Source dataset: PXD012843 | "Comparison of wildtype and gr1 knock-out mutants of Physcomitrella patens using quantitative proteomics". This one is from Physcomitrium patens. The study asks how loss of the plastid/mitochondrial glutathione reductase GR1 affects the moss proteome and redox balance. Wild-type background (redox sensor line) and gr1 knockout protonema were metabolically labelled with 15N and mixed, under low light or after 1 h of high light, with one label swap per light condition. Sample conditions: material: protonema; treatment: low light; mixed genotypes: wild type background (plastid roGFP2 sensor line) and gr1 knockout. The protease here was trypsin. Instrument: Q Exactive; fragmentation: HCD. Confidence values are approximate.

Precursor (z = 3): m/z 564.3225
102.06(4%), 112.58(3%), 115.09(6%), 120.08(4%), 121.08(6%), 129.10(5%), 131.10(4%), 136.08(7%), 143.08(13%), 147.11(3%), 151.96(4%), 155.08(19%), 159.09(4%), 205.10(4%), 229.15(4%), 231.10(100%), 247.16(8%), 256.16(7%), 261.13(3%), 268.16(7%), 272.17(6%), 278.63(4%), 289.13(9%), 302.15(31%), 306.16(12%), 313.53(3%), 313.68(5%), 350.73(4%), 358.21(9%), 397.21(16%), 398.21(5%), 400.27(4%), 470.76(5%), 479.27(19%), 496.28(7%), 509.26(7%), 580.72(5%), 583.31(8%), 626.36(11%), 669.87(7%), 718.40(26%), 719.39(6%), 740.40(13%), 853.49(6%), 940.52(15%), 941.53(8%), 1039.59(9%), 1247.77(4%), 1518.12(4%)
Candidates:
#1 AAIPGLEVSINPEKPR, 99%
Modified residues: none
Formula: C75H127N21O23
Precursor error: +2.5 ppm
Source protein: Selenoprotein H (LOC112283891, A0A2K1KHF0)
Precursor neutral mass: 1689.946 Da
Order not shown by the fragments: G5-E7, P12-E13, P15-R16
Ions assigned: 102.06 = imm. E; 115.09 = a2; 143.08 = b2; 256.16 = b3; 268.16 = internal IPG; 272.17 = y2; 313.68 = y5 2+; 397.21 = internal PGLE; 400.27 = y3; 470.76 = y8 2+; 479.27 = y13 3+; 496.28 = internal PGLEV; 583.31 = internal PGLEVS; 626.36 = y5; 669.87 = y12 2+; 718.40 = y13 2+; 740.40 = y6; 853.49 = y7; 940.52 = y8; 1039.59 = y9